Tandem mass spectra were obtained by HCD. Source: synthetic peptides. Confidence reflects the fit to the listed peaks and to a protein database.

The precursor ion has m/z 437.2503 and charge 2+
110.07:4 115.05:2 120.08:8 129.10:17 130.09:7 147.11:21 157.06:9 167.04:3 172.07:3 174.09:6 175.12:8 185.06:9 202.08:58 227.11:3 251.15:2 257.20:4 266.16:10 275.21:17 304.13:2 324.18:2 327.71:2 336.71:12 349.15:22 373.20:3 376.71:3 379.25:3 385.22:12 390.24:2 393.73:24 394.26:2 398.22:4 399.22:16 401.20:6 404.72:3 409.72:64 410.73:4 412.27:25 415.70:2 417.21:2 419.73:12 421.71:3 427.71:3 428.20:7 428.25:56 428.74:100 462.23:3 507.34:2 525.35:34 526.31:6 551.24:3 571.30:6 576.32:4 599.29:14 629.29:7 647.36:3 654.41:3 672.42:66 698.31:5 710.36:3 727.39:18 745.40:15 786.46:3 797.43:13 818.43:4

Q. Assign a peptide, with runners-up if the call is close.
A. SNFLHKK [99%]

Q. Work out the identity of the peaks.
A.
  110.07 imm. H
  120.08 imm. F
  129.10 y1-H2O
  130.09 y1-NH3
  147.11 y1
  174.09 a2
  185.06 b2-NH3
  202.08 b2
  251.15 int(LH)
  257.20 y2-H2O
  266.16 int(HK)
  275.21 y2
  336.71 y5++
  349.15 b3
  379.25 int(LHK)
  385.22 y6-NH3++
  393.73 y6++
  394.26 y3-H2O
  398.22 int(FLH)
  412.27 y3
  428.25 p-H2O++
  428.74 p-NH3++
  462.23 b4
  507.34 y4-H2O
  525.35 y4
  526.31 int(FLHK)
  571.30 a5
  599.29 b5
  672.42 y5
  710.36 b6-NH3
  727.39 b6
  786.46 y6

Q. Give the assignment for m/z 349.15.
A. You are looking at b3 at m/z 349.15, which corresponds to the first 3 residues (SNF), charge 1+.

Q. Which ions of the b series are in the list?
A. b2, b3, b4, b5 and b6.

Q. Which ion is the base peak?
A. The ion observed at m/z 428.74 is p-NH3++. It represents the whole peptide after loss of ammonia.

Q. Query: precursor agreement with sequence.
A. Using the theoretical m/z of 437.2507, one obtains an error of -0.9 ppm.